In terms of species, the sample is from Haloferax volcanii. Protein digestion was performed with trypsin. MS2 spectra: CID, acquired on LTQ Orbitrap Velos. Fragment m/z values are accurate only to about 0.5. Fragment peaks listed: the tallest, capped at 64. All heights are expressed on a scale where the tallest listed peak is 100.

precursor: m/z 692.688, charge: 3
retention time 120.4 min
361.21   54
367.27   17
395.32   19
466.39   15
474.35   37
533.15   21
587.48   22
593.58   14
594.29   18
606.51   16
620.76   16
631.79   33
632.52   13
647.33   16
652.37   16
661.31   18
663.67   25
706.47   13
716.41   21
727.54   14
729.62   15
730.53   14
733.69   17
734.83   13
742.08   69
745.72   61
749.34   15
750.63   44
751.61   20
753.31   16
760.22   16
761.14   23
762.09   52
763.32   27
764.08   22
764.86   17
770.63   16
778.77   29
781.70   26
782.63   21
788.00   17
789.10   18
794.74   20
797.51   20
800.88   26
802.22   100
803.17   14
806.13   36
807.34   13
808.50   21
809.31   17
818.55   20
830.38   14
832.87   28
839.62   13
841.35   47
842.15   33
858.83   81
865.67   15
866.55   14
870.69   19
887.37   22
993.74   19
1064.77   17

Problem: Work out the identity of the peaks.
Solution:
  361.21 y3
  474.35 y4
  587.48 y5
  750.63 y6
  865.67 y7
  742.08 y13++
  806.13 y14++
  841.35 y15++
  395.32 b4
  466.39 b5
  594.29 b6
  993.74 b10
  1064.77 b11
  533.15 b11++
  606.51 b12++
  745.72 b14++
  802.22 b15++
  858.83 b16++
  887.37 b17++
  751.61 y6 iso1

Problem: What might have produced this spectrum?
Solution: [Gln->pyro-Glu]-QGLIAQGRGEAFDYLLGER
Conf.: 99%

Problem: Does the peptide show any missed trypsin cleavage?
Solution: The sequence shows 1: after R8.

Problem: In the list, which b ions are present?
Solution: b4, b5, b6, b10, b11, b12, b14, b15, b16 and b17.